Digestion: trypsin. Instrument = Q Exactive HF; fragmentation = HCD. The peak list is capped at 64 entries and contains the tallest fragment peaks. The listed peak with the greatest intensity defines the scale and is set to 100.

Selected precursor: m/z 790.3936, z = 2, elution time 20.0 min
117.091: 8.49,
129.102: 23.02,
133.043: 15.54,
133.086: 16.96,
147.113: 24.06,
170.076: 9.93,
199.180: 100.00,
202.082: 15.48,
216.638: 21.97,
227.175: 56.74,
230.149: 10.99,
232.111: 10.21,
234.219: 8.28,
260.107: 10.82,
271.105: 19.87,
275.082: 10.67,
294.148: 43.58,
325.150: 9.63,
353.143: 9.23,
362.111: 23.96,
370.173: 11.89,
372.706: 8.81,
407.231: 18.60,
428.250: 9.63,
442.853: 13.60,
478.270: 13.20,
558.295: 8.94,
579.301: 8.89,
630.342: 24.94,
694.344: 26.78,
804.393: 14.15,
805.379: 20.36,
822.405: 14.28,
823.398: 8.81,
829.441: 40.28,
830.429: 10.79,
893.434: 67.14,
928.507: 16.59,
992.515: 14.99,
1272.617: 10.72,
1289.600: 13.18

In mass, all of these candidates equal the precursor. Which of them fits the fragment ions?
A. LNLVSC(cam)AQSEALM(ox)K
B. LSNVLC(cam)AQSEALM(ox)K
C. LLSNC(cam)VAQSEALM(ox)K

C.

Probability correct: 0.99
Fragment matches:
129.102,y1-H2O+
133.043,imm C(cam)
147.113,y1+
199.180,a2+
202.082,int(SN)
227.175,b2+
230.149,y2-CH4SO+
232.111,int(C(cam)V-CO)
260.107,int(C(cam)V)
275.082,int(NC(cam))
294.148,y2+
362.111,int(SNC(cam))
407.231,y3+
428.250,b4+
478.270,y4+
630.342,y6-CH4SO+
694.344,y6+
804.393,y7-H2O+
805.379,y7-NH3+
822.405,y7+
829.441,y8-CH4SO+
893.434,y8+
928.507,y9-CH4SO+
992.515,y9+